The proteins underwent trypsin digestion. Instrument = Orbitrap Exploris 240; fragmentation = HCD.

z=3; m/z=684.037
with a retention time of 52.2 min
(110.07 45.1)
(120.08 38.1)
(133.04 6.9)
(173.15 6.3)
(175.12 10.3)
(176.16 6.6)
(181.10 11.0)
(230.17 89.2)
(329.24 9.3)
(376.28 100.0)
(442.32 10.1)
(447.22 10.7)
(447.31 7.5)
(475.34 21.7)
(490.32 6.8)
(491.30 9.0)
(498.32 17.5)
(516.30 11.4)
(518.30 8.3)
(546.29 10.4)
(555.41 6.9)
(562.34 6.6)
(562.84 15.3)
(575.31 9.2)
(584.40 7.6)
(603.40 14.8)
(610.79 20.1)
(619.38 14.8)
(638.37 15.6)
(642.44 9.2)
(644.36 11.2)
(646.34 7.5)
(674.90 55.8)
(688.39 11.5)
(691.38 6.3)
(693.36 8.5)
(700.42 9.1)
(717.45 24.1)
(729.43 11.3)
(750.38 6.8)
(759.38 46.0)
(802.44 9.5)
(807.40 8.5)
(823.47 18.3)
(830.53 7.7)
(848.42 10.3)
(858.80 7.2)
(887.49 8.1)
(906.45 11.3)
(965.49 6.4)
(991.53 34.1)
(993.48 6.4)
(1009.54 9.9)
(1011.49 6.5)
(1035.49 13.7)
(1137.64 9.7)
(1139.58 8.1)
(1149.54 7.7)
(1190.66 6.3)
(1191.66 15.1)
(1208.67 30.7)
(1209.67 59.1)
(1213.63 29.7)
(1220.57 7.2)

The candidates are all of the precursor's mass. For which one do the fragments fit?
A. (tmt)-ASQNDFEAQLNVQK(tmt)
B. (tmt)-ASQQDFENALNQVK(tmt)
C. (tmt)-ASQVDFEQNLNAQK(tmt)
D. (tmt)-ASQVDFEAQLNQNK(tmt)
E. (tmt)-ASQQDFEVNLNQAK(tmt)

Answer: B
b and y ions matched to peaks: 6 for A, 12 for B, 2 for C, 3 for D and 7 for E.

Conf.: 99%
Annotated peaks: 376.28 -> y1, 475.34 -> y2, 603.40 -> y3, 717.45 -> y4, 830.53 -> y5, 516.30 -> b3, 644.36 -> b4, 759.38 -> b5, 906.45 -> b6, 1035.49 -> b7, 1149.54 -> b8, 1220.57 -> b9, 700.42 -> y4-NH3, 120.08 -> immonium F, 230.17 -> tag ion
Probable second peptide in the scan: (tmt)-GC(cam)VFGGWK(tmt), 2+, precursor 684.88. Ions: 447.22 -> b2, 546.29 -> b3, 619.38 -> y3, 693.36 -> b4, 750.38 -> b5, 807.40 -> b6, 823.47 -> y5, 993.48 -> b7